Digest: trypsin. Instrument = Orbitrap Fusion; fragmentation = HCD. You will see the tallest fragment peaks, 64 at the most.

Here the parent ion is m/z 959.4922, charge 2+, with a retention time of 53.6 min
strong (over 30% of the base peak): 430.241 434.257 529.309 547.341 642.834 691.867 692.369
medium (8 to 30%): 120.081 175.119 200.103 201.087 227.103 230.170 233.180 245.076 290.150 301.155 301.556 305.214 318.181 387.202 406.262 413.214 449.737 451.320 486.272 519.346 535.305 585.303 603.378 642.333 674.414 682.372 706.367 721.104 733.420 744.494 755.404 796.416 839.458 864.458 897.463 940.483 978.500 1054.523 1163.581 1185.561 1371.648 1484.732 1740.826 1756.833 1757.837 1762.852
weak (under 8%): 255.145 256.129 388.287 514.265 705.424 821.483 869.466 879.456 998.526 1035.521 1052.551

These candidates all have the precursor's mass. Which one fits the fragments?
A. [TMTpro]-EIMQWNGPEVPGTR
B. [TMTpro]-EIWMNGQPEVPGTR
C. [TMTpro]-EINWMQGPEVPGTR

[TMTpro]-EIWMNGQPEVPGTR, candidate B.

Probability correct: 0.99
Assigned peaks: 175.119 y1 +R | 430.241 y4 +PGT | 529.309 y5 +V | 755.404 y7 +PE | 940.483 y9 +GQ | 1054.523 y10 +N | 1185.561 y11 +M | 1371.648 y12 +W | 1484.732 y13 +I | 434.257 b1 +[TMTpro]-E | 547.341 b2 +I | 733.420 b3 +W | 864.458 b4 +M | 978.500 b5 +N | 1035.521 b6 +G | 1163.581 b7 +Q | 413.214 y4-NH3 | 406.262 a1 | 519.346 a2 | 705.424 a3 | 227.103 int. PE | 256.129 int. PGT | 305.214 cleaved tag